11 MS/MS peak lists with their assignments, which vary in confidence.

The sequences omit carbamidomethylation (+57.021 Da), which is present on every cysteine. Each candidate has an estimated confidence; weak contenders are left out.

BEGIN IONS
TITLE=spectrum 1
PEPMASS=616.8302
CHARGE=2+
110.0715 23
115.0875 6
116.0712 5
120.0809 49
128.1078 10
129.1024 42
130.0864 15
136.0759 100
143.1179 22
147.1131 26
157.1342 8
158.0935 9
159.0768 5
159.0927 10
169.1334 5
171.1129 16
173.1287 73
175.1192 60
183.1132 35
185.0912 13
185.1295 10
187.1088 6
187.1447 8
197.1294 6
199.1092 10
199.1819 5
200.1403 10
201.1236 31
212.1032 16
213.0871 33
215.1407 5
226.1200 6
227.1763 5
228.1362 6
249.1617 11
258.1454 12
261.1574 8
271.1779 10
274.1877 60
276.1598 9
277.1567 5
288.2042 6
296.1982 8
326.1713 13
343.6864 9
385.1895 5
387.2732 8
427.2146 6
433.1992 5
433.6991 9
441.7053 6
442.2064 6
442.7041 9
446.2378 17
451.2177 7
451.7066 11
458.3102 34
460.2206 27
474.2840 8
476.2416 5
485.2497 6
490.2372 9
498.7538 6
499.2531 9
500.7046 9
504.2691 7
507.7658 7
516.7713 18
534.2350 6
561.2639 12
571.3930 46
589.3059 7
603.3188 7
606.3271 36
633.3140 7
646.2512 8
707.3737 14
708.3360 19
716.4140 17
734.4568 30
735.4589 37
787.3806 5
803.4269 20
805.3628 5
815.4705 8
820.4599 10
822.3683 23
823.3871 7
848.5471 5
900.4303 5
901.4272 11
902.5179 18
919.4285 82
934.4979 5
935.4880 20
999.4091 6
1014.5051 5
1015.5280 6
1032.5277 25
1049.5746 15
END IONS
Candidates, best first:
  SLPDLTPTFNK (prob. 0.99)
Elemental formula: C56H89N13O18 | Calculated mass: 1231.6449 Da | Precursor error: +0.8 ppm | Neutral mass: 1231.646 Da
Ions assigned:
a_2: 173.1287
imm F: 120.0809
y_1-H2O: 129.1024
y_5: 606.3271
b_2-H2O: 183.1132
b_2: 201.1236
int. PTFN: 460.2206
y_1: 147.1131
y_9: 1032.5277
y_8: 935.4880
y_7-NH3: 803.4269
y_9++: 516.7713
y_1-NH3: 130.0864
y_6: 707.3737
int. LPD: 326.1713
y_7: 820.4599
y_2: 261.1574
y_5-NH3: 589.3059
y_9-H2O++: 507.7658

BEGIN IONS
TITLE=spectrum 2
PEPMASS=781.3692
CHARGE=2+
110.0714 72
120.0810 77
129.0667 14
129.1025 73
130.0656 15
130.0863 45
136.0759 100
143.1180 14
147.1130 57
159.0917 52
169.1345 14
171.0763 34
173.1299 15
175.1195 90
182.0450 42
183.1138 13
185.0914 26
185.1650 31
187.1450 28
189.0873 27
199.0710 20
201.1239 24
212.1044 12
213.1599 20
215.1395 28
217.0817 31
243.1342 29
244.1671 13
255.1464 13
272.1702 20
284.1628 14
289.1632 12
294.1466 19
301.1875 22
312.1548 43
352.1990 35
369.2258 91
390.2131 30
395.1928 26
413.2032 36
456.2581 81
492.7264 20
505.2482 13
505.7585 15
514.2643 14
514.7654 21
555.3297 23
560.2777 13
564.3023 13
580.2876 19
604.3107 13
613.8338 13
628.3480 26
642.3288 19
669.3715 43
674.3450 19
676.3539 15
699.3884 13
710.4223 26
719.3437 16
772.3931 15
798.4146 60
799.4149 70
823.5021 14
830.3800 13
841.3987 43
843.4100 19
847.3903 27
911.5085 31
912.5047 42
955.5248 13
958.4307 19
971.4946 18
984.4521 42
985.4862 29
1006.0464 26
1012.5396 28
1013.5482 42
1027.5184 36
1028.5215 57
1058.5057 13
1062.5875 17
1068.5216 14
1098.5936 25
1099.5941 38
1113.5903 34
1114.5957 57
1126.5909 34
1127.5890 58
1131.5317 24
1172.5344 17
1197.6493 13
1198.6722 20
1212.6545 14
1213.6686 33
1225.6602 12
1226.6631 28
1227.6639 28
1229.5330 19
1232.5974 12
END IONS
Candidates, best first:
  [+27.9949]-ITSTFHQDVDGWK (prob. 0.40)
  ITS[+27.9949]TFHQDVDGWK (prob. 0.35)
  IT[+27.9949]STFHQDVDGWK (prob. 0.10)
  ITST[+27.9949]FHQDVDGWK (prob. 0.05)
Neutral mass: 1560.724 Da
Ions assigned for the leading candidate:
imm F: 120.0810
y_1-H2O: 129.1025
imm H: 110.0714
y_1: 147.1130
imm W: 159.0917
y_1-NH3: 130.0863
b_3-H2O: 312.1548
y_8: 984.4521
b_4-H2O: 413.2032
y_3: 390.2131
b_2: 243.1342
a_2: 215.1395
y_7: 847.3903
y_9: 1131.5317
y_8++: 492.7264
b_11: 1229.5330
b_8: 958.4307
b_7: 843.4100
b_10: 1172.5344
y_6: 719.3437
y_4: 505.2482
y_7-NH3: 830.3800
b_5-H2O: 560.2777
y_5: 604.3107

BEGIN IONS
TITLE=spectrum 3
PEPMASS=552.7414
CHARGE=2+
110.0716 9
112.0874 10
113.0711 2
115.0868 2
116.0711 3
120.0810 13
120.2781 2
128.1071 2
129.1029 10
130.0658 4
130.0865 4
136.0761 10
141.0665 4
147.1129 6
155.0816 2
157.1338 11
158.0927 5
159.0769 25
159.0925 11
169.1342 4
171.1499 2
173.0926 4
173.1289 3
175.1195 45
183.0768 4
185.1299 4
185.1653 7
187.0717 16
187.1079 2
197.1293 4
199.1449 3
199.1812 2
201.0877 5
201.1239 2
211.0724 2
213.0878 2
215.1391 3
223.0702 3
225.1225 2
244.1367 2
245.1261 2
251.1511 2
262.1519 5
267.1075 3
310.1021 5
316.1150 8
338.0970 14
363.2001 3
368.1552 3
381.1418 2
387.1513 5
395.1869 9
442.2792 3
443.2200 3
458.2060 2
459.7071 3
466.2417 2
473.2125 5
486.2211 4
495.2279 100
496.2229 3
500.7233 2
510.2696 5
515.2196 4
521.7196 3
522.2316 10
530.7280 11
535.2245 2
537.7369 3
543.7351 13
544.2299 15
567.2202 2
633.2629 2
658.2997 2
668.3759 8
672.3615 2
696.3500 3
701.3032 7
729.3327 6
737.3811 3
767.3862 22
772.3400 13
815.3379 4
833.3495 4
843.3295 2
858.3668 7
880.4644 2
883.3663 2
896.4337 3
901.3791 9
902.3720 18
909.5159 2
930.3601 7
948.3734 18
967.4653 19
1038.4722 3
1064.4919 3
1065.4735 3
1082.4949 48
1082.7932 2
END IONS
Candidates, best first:
  DAEAWFTSR plus a sodium ion in place of a proton (+21.982 Da), site not determined (prob. 0.90)
Neutral mass: 1103.468 Da
Ions assigned:
y_1: 175.1195
y_6: 767.3862
y_8: 967.4653
a_8: 902.3720
p-NH3++: 544.2299
b_3: 338.0970
imm F: 120.0810
p-H2O++: 543.7351
imm W: 159.0925
imm R-NH3: 112.0874
b_8: 930.3601
y_1-NH3: 158.0927
a_3: 310.1021
y_4: 510.2696
y_2: 262.1519
a_7: 815.3379
y_7: 896.4337
y_5: 696.3500
y_3: 363.2001
y_2-NH3: 245.1261
b_7: 843.3295
int. AEAW: 458.2060

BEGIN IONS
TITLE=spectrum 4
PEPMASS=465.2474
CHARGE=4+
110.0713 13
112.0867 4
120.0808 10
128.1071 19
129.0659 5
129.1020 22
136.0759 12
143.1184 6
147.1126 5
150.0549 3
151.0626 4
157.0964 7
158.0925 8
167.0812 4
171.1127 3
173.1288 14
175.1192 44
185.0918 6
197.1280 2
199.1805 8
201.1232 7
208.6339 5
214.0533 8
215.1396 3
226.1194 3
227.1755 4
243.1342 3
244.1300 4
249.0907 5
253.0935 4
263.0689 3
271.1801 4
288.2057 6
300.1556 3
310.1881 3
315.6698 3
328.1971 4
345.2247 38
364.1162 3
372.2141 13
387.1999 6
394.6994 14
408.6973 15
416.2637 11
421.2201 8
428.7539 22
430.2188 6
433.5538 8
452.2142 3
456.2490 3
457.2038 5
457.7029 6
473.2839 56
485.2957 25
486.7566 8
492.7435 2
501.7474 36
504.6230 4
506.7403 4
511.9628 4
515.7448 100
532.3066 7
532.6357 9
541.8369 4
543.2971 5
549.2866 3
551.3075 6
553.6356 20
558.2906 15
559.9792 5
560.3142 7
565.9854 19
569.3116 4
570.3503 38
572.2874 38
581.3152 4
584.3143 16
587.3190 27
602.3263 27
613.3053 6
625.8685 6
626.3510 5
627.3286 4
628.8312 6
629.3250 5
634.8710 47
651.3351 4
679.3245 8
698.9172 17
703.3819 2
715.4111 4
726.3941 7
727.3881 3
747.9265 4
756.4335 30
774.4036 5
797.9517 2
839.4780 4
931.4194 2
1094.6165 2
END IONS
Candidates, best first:
  GGRH[+15.9949]PSAHDVILEGAGLR (prob. 0.35)
  GGRHP[+15.9949]SAHDVILEGAGLR (prob. 0.30)
  GGRHPSAH[+15.9949]DVILEGAGLR (prob. 0.05)
Neutral mass: 1856.960 Da
Ions assigned for the leading candidate:
b_10++: 515.7448
y_5: 473.2839
y_1: 175.1192
b_11++: 572.2874
y_3: 345.2247
y_6: 602.3263
y_6-H2O: 584.3143
b_8++: 408.6973
imm H: 110.0713
y_4: 416.2637
b_7: 679.3245
y_1-NH3: 158.0925
b_12++: 628.8312
y_2: 288.2057
b_9-H2O++: 457.2038
y_4++: 208.6339
y_2-NH3: 271.1801
a_7: 651.3351
y_3-NH3: 328.1971
y_7: 715.4111
imm R-NH3: 112.0867
b_10-H2O++: 506.7403
int. LEG: 300.1556
b_9: 931.4194

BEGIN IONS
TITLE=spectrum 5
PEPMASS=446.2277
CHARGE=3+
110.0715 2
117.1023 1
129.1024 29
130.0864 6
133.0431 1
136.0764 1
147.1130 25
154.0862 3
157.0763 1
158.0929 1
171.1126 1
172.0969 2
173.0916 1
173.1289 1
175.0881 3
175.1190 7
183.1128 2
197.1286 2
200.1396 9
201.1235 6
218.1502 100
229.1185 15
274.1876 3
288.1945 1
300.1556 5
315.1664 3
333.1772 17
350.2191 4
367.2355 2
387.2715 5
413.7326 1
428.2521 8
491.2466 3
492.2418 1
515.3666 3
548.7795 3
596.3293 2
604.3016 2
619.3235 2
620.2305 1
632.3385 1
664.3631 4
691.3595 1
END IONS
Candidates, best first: none found
Neutral mass: 1335.661 Da

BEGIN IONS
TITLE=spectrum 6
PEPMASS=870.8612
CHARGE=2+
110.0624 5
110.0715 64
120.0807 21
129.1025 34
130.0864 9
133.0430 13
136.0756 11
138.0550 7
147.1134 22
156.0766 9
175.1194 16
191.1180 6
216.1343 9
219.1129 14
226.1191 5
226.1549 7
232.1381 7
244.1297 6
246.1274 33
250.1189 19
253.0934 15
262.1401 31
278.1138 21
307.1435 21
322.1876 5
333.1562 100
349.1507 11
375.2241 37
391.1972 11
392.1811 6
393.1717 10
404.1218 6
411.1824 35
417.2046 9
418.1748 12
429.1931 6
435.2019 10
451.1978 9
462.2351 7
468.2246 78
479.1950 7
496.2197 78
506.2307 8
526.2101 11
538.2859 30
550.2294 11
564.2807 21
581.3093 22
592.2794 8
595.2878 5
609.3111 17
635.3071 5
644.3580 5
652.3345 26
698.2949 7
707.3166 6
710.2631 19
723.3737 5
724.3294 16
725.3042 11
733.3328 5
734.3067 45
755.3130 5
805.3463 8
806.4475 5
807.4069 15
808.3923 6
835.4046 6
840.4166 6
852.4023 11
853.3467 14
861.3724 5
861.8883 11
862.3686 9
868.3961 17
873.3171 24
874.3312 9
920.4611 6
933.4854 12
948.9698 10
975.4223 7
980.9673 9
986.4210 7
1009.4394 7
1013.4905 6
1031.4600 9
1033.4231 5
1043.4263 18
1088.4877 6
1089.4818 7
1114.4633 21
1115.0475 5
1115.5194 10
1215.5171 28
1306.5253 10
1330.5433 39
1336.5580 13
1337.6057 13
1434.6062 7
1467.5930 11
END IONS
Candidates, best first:
  CIHN[+0.9840]TAGIYCDQCK (prob. 0.99)
Elemental formula: C70H109N21O25S3 | Calculated mass: 1739.7066 Da | Precursor error: +0.7 ppm | Neutral mass: 1739.708 Da
Ions assigned:
imm H: 110.0715
y_12++: 734.3067
y_11: 1330.5433
b_3: 411.1824
y_1-H2O: 129.1025
a_2: 246.1274
y_10: 1215.5171
y_6: 873.3171
y_1: 147.1134
y_2: 307.1435
y_9: 1114.4633
y_5: 710.2631
y_8: 1043.4263
b_8: 868.3961
a_1: 133.0430
y_3-NH3: 418.1748
y_12-H2O++: 725.3042
y_4: 550.2294
b_4: 526.2101
imm Y: 136.0756
y_12: 1467.5930
b_11: 1306.5253
y_3: 435.2019
b_3-H2O: 393.1717
y_1-NH3: 130.0864
b_9: 1031.4600
b_6: 698.2949
y_7: 986.4210
int. CDQ: 404.1218
b_7: 755.3130

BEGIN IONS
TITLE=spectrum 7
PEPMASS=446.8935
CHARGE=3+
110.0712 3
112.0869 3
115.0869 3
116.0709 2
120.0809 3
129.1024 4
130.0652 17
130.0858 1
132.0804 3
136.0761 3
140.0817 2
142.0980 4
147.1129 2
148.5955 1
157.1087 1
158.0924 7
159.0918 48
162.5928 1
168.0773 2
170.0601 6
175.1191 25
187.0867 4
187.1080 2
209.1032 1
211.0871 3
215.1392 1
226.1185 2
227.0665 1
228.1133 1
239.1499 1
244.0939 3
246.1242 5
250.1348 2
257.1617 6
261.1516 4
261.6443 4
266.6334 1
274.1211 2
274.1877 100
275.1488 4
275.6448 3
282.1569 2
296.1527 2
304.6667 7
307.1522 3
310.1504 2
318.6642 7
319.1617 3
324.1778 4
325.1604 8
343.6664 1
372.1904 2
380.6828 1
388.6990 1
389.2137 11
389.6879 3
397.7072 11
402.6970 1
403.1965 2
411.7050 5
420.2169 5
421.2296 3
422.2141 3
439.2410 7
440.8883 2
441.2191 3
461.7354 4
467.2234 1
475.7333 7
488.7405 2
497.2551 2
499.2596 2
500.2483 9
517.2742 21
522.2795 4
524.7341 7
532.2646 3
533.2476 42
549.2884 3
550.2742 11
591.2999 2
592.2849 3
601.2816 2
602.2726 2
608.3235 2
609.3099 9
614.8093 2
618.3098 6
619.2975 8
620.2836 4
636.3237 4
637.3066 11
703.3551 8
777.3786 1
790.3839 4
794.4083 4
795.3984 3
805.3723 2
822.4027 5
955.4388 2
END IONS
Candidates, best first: unassigned
Neutral mass: 1337.659 Da

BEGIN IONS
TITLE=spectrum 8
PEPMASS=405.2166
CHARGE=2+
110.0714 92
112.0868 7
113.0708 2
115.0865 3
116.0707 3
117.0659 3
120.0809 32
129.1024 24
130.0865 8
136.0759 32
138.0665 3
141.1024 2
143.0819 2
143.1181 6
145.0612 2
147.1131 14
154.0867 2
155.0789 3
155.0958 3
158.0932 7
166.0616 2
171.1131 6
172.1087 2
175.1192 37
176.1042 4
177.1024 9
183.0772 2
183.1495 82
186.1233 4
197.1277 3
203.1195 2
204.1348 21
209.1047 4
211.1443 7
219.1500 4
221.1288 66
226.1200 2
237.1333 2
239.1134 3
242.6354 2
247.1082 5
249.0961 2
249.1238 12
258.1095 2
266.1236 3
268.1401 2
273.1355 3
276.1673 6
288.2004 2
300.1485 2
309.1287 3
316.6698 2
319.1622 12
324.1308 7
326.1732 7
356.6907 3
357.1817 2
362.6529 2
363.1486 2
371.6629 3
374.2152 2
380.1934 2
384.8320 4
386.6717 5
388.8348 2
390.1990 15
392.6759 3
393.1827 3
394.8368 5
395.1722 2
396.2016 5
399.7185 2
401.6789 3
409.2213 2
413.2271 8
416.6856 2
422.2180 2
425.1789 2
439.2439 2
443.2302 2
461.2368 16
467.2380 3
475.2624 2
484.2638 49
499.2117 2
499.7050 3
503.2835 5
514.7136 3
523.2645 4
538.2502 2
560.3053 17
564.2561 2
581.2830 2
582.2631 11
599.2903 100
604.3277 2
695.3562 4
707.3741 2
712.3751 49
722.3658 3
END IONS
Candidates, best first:
  PIDAHTR (prob. 0.99)
Elemental formula: C34H56N12O11 | Calculated mass: 808.4192 Da | Precursor error: -0.6 ppm | Neutral mass: 808.419 Da
Ions assigned:
y_5: 599.2903
imm H: 110.0714
a_2: 183.1495
y_4: 484.2638
y_6: 712.3751
y_1: 175.1192
y_5-NH3: 582.2631
y_3: 413.2271
b_2: 211.1443
y_1-NH3: 158.0932
b_3: 326.1732
imm R-NH3: 112.0868
int. DAH: 324.1308
y_2: 276.1673
y_3-NH3: 396.2016
int. AH: 209.1047
y_4-NH3: 467.2380
y_6++: 356.6907
int. HT: 239.1134
y_5-H2O: 581.2830
int. DAHT: 425.1789
y_4++: 242.6354
y_5++: 300.1485

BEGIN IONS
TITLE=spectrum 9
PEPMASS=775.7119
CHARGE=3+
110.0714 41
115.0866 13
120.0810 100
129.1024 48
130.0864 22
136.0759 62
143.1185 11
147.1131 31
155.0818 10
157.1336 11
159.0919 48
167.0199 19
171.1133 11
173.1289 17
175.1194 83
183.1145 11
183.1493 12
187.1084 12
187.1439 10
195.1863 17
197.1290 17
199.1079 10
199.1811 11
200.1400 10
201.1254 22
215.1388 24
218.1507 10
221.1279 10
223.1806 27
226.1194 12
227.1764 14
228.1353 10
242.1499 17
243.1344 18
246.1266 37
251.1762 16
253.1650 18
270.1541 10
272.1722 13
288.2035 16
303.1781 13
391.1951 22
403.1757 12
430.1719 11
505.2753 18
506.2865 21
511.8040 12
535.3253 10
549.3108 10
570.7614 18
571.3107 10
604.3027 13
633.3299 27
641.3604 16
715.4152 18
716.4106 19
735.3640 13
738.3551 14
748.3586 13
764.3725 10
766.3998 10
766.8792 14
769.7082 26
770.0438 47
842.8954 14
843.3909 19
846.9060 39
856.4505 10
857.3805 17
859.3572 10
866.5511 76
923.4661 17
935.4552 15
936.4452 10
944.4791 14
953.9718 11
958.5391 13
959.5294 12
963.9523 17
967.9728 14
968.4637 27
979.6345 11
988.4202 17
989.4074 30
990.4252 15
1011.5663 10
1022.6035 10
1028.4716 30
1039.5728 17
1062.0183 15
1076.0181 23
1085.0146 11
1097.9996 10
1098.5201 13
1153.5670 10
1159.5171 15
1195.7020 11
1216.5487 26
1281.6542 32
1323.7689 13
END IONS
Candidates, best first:
  IRELESQISELQEDLESER plus a sodium ion in place of a proton (+21.982 Da), site not determined (prob. 0.90)
Neutral mass: 2324.114 Da
Ions assigned:
y_1: 175.1194
p-NH3+++: 770.0438
b_14++: 846.9060
b_11-NH3: 1281.6542
y_17++: 1028.4716
y_5: 633.3299
p-H2O+++: 769.7082
b_18++: 1076.0181
y_3: 391.1951
y_14++ isotope: 843.3909
b_2-NH3: 253.1650
y_9++: 570.7614
y_16++: 963.9523
b_5: 641.3604
b_16++: 967.9728
y_14++: 842.8954
y_6: 748.3586
b_7: 856.4505
y_18-NH3++: 1097.9996

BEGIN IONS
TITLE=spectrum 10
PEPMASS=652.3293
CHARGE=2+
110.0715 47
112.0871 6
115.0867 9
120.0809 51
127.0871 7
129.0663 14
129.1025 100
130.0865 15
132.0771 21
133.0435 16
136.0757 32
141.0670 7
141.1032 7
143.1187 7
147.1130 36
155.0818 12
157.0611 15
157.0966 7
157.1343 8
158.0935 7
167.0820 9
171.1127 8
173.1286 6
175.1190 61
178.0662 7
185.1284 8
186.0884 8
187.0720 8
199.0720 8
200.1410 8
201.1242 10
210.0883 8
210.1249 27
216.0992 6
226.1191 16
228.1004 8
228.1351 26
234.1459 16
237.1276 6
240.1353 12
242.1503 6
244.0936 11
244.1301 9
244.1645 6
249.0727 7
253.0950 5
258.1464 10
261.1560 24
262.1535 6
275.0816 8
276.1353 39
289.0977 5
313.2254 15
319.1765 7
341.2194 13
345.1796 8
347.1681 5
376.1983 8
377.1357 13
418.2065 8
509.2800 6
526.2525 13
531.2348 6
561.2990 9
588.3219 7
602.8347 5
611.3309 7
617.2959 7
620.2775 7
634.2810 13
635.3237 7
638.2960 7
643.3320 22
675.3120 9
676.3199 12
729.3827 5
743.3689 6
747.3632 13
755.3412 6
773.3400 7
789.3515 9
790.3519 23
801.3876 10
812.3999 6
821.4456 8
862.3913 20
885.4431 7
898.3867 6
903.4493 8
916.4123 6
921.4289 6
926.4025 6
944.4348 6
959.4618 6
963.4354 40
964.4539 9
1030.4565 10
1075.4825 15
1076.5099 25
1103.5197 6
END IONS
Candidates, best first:
  K[+27.9949]ALTDADNSVNK (prob. 0.65)
  [+27.9949]-KALTDADNSVNK (prob. 0.25)
Neutral mass: 1302.644 Da
Ions assigned for the leading candidate:
a_1: 129.1025
y_9: 963.4354
y_1: 147.1130
b_2-H2O: 210.1249
b_2: 228.1351
y_10: 1076.5099
y_2: 261.1560
p-H2O++: 643.3320
y_8: 862.3913
y_1-NH3: 130.0865
a_3: 313.2254
y_7: 747.3632
b_3: 341.2194
y_6: 676.3199
y_5: 561.2990
y_2-NH3: 244.1301
a_2: 200.1410
b_9: 944.4348

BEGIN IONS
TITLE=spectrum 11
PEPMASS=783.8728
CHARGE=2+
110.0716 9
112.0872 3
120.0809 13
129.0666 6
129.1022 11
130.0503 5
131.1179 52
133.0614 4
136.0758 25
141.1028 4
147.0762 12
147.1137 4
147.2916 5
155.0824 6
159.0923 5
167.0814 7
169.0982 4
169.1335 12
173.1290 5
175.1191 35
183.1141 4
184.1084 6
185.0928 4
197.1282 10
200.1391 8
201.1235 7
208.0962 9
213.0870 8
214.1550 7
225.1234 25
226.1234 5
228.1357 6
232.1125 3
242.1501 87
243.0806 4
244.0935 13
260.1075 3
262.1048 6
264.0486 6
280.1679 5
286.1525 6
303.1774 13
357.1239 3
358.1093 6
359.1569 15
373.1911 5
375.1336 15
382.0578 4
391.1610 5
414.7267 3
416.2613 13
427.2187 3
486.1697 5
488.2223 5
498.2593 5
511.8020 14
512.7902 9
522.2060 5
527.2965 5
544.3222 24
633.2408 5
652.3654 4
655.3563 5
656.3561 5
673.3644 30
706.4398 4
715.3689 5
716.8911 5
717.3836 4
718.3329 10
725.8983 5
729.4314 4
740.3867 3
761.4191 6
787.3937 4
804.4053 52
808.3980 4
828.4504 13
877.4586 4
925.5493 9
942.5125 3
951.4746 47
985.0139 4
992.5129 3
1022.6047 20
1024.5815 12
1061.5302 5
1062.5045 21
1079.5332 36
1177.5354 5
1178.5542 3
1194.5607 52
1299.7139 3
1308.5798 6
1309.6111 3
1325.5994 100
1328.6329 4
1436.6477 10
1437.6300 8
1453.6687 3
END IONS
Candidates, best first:
  IQMDQFMQ[+0.9840]QLQR (prob. 0.99)
Elemental formula: C66H107N19O21S2 | Calculated mass: 1565.7330 Da | Precursor error: -1.3 ppm | Neutral mass: 1565.731 Da
Ions assigned:
y_10: 1325.5994
b_2: 242.1501
y_9: 1194.5607
y_6: 804.4053
y_7: 951.4746
y_8: 1079.5332
y_1: 175.1191
y_5: 673.3644
b_2-NH3: 225.1234
y_4: 544.3222
y_8-NH3: 1062.5045
int. QMD: 375.1336
y_2: 303.1774
y_3: 416.2613
int. DQ: 244.0935
imm F: 120.0809
y_11-H2O++: 718.3329
a_2: 214.1550
y_10-NH3: 1308.5798
y_2-NH3: 286.1525
y_9-NH3: 1177.5354
int. MDQF: 522.2060
b_3: 373.1911
int. DQF: 391.1610
y_4-NH3: 527.2965
b_4: 488.2223
int. QM: 260.1075
imm R-NH3: 112.0872
int. QM-CO: 232.1125
y_11: 1453.6687

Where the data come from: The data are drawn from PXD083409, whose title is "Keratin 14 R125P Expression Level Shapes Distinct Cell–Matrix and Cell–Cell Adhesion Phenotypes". The biological source of the sample is Homo sapiens. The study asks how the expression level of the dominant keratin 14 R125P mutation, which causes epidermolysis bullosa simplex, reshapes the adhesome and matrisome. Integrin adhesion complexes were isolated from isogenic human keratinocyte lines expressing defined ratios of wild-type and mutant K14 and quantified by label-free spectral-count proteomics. Protease used: trypsin. The instrument used was Q Exactive HF.